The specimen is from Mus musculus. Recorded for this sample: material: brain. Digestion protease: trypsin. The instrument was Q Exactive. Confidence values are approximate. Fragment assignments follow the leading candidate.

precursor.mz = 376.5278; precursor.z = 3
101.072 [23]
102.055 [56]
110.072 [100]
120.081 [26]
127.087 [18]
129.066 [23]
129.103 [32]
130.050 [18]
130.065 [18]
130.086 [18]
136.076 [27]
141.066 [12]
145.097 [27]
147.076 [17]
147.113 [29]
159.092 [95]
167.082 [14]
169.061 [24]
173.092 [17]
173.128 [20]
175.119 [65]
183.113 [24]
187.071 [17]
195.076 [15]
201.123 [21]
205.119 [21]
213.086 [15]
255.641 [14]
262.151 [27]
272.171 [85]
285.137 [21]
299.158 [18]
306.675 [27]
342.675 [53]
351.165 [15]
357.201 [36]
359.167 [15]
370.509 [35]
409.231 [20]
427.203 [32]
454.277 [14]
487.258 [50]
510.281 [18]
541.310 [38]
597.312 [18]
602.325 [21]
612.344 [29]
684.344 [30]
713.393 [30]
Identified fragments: 147.113 [y1] | 454.277 [y4] | 541.310 [y5] | 612.344 [y6] | 306.675 [y6^2] | 713.393 [y7] | 357.201 [y7^2] | 187.071 [b2] | 129.103 [y1-18] | 130.086 [y1-17] | 262.151 [y5-18^2] | 169.061 [b2-18] | 102.055 [a1] | 110.072 [Imm-H]
Peptide: EGEVTASHGLK (very high, 99%)
PTMs: none; Chemical formula: C47H78N14O18; Calculated monoisotopic mass: 1126.5619 Da; Intensity explained: 33%; Bond coverage: 6 of 10; From protein: Protein furry homolog (Fry, E9Q8I9); Residues: 1392-1402; Measured neutral mass: 1126.562 Da